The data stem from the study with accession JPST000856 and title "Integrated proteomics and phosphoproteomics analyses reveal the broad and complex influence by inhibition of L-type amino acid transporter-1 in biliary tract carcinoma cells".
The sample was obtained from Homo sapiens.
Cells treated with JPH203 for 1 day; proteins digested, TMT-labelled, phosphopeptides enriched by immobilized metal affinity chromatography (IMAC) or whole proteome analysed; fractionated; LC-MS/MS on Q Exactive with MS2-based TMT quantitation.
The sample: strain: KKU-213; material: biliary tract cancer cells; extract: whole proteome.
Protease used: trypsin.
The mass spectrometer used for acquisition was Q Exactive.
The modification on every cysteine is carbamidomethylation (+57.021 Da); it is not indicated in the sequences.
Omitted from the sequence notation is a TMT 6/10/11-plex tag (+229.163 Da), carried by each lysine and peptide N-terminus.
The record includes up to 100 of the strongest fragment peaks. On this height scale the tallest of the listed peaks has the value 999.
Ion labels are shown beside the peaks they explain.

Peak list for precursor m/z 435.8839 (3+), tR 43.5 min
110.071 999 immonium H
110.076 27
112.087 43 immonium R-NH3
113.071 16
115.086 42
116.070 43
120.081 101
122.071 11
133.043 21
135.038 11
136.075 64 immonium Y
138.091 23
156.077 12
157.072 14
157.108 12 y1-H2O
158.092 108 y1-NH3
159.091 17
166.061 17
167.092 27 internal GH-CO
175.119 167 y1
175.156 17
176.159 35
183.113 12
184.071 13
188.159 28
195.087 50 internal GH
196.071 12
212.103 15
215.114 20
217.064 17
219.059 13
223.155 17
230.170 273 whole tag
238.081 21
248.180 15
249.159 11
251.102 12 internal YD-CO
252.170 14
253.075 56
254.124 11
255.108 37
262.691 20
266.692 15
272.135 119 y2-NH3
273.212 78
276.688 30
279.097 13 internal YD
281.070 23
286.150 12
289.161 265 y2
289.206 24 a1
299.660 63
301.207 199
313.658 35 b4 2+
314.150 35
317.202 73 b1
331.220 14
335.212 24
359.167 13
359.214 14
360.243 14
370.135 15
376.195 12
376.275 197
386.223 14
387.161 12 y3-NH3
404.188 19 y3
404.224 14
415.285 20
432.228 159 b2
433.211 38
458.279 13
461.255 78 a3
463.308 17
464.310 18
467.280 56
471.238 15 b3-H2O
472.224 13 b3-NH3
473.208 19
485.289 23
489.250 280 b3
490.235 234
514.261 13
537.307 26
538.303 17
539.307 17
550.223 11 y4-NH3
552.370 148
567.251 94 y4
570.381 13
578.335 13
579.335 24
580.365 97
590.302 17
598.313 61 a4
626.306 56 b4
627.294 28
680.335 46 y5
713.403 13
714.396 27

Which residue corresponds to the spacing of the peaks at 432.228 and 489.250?
Peak-to-peak difference 57.022; matches glycine (G), residue mass 57.021.

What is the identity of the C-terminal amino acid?
R, that is, arginine.

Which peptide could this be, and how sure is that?
SN(deam)GHIYDNR (prob. 99%)

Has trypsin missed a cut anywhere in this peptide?
None were missed.

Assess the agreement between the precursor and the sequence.
The computed m/z is 435.8843; the error is therefore -1.0 ppm.

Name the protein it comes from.
UDP-N-acetylglucosamine--peptide N-acetylglucosaminyltransferase 110 kDa subunit (OGT, O15294), residues 725 to 733.

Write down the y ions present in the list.
y1, y2, y3, y4 and y5.